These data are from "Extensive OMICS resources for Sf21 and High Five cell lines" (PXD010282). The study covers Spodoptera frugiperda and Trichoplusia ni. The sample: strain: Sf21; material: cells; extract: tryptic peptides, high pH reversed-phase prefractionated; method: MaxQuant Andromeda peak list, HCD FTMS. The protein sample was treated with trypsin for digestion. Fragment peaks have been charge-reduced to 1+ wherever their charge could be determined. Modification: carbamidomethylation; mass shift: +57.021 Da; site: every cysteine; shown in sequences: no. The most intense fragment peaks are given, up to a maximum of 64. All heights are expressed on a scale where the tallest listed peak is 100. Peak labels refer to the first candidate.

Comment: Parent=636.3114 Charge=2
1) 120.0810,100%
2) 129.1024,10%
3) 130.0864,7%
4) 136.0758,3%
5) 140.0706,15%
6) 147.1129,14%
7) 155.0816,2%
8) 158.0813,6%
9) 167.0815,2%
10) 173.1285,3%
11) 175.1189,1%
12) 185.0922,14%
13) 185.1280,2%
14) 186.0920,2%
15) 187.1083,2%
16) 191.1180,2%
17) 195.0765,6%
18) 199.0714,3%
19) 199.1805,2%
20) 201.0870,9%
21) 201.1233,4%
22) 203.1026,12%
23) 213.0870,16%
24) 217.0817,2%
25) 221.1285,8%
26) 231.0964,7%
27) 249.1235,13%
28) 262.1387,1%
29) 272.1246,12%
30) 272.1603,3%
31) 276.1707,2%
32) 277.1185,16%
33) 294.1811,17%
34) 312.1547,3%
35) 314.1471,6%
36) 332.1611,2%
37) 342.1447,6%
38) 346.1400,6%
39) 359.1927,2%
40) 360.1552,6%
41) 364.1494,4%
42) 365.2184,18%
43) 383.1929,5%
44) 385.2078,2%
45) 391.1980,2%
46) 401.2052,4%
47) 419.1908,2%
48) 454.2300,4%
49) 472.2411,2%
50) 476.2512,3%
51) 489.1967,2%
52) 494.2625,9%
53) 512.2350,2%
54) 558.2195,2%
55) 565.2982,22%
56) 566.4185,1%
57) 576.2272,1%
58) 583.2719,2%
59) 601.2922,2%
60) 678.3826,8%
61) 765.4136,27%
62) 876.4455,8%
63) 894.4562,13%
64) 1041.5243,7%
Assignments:
120.08	F immonium
765.41	y7
565.30	y5
365.22	y3
294.18	y2
277.12	internal FE
213.09	b2-H2O
147.11	y1
894.46	y8
249.12	internal TF
272.12	internal AEA
203.10	a2
129.10	y1-H2O
494.26	y4
201.09	internal AE
678.38	y6
221.13	internal TF-CO
876.45	y8-H2O
231.10	b2
1041.52	y9
130.09	y1-NH3
360.16	b3-H2O
346.14	internal FES-H2O
364.15	internal FES
201.12	internal SI
401.21	internal ESIA
173.13	internal SI-CO
476.25	y4-H2O
272.16	internal SIA
199.07	internal ES-H2O
276.17	y2-H2O
385.21	internal IAEA
185.13	internal IA
419.19	internal AEAF
489.20	b4-H2O
217.08	internal ES
576.23	b5-H2O
Top hit: ETFESIAEAFK
Estimated confidence: 0.99
PTMs: none | Chemical formula: C58H86N12O20 | Bonds covered: 9 of 10 | Observed mass: 1270.608 Da